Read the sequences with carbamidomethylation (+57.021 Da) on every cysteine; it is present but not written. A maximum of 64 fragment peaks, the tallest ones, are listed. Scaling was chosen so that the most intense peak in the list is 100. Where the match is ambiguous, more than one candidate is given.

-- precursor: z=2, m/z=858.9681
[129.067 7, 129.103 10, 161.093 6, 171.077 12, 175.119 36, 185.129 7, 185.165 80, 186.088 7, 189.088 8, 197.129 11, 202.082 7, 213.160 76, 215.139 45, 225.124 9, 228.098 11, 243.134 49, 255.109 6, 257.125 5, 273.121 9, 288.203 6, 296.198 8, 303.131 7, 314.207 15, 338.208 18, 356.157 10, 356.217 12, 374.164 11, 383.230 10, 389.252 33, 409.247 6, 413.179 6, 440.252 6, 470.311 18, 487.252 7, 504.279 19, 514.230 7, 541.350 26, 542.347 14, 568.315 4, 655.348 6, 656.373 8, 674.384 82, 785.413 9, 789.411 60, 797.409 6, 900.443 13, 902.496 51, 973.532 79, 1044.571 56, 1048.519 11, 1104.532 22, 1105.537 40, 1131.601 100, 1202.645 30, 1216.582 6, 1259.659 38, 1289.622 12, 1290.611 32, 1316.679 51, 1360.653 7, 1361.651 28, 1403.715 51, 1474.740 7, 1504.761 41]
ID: VLTSGGASAAIDGIDTLR
Chance of being right: 90%
Other candidates: none close
PTMs: none; Calculated monoisotopic mass: 1715.9054 Da; Explained intensity: 73%; Bond coverage: 15 of 17; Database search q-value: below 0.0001; Observed mass: 1715.922 Da
Fragment ions: y1 at 175.119; y2 at 288.203; y3 at 389.252; y4 at 504.279; y6 at 674.384; y7 at 789.411; y8 at 902.496; y9 at 973.532; y10 at 1044.571; y11 at 1131.601; y12 at 1202.645; y13 at 1259.659; y14 at 1316.679; y15 at 1403.715; y16 at 1504.761; b2 at 213.160; b3 at 314.207; y4-17 at 487.252; y6-18 at 656.373; b3-18 at 296.198; b4-18 at 383.230; b5-18 at 440.252; b7-18 at 568.315; b8-18 at 655.348; b10-18 at 797.409; a2 at 185.165; GA internal at 129.067; TS-28 internal at 161.093; TS-18 internal at 171.077; AI internal at 185.129; GGA internal at 186.088; TS internal at 189.088; LT-18 internal at 197.129; SGG internal at 202.082; LT internal at 215.139; SGGA internal at 273.121; TSGG internal at 303.131
Likely also present: ELLAGQGFDEDAPVVR [z=2] - b2 at 243.134; b3 at 356.217; y4 at 470.311; y5 at 541.350; y7 at 785.413; y8 at 900.443; y10 at 1104.532; y12 at 1289.622; y13 at 1360.653

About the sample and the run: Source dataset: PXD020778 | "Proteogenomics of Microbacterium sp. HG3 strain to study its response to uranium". Taxonomy: Microbacterium sp. Conditions of this sample: strain: HG3. Digestion was done with trypsin. The data come from Q Exactive HF.